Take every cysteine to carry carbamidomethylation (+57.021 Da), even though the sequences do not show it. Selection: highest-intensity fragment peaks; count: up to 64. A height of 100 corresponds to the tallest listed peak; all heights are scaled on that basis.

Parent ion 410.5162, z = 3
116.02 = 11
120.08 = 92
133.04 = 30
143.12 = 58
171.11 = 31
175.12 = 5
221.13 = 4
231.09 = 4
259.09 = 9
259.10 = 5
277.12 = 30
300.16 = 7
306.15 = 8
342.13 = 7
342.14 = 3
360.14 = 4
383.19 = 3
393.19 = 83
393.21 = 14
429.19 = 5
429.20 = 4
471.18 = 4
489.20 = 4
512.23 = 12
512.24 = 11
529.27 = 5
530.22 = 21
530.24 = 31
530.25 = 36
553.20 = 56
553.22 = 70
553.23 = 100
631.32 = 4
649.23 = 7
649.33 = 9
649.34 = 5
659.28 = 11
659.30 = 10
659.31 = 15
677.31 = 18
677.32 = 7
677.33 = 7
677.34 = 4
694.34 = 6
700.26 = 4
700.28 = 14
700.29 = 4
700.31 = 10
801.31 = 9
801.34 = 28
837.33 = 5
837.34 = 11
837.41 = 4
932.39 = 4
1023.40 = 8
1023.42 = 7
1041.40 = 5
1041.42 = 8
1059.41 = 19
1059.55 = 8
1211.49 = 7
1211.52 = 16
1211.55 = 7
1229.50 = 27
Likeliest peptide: GLEETFCSMR - 0.99
Calculated mass: 1228.5216 Da; Precursor mass error: +4.2 ppm; Intensity explained: 57%; Backbone bonds with an ion: 7 of 9; Termini: one end was not made by the enzyme; Stretches of unproven order: G1-L2, S8-M9
Ions assigned: immonium F (120.08), immonium C(cam) (133.04), a2 (143.12), b2 (171.11), y1 (175.12), y4++ (277.12), b3 (300.16), int. EET (360.14), y3 (393.19), b4 (429.20), b5-H2O (512.23), y8++ (530.22), b5 (530.25), y4 (553.23), b6-H2O (659.30), b6 (677.31), y5 (700.29), y6 (801.34), b7 (837.34), y8-H2O (1041.42), y8 (1059.41)

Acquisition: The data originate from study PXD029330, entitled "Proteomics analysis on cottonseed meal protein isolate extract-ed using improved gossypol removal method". Taxon: Gossypium hirsutum. Conditions of this sample: material: cottonseed meal protein isolate; treatment: gossypol removal (phosphoric acid in ethanol). The enzyme used for digestion was trypsin. MS/MS acquired on TripleTOF 6600.